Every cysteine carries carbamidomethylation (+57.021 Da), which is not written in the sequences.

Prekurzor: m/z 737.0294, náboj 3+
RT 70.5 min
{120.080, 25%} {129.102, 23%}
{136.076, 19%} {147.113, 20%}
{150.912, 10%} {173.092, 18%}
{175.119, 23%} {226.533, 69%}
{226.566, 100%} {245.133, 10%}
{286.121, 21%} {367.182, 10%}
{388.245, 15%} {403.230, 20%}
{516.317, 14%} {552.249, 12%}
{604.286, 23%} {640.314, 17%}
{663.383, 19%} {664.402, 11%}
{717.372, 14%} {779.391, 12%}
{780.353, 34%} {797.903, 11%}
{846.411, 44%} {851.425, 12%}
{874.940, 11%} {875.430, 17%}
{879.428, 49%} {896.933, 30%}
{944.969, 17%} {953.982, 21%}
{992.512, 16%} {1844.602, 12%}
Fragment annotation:
  175.119 y1
  388.245 y3
  640.314 y10^2
  846.411 y14^2
  896.933 y15^2
  173.092 b2
  944.969 y16-17^2
  286.121 b3-18
  120.080 imm. F
  136.076 imm. Y
Shortlist:
  ATMLTPSLDYDIFTHDGRR | 0.90
Modified residues: none
Formula: C96H149N27O31S
Calculated mass: 2208.0634 Da
Precursor mass error: +1.4 ppm
Intensity explained: 29%
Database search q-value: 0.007
Residues the ladder does not order: A1-T2, M3-L4, P6-D9, Y10-D16, G17-R18

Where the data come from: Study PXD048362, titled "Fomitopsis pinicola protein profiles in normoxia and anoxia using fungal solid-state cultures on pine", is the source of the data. The material is from Fomitopsis pinicola. Enzyme: trypsin. Recorded on Orbitrap Exploris 480.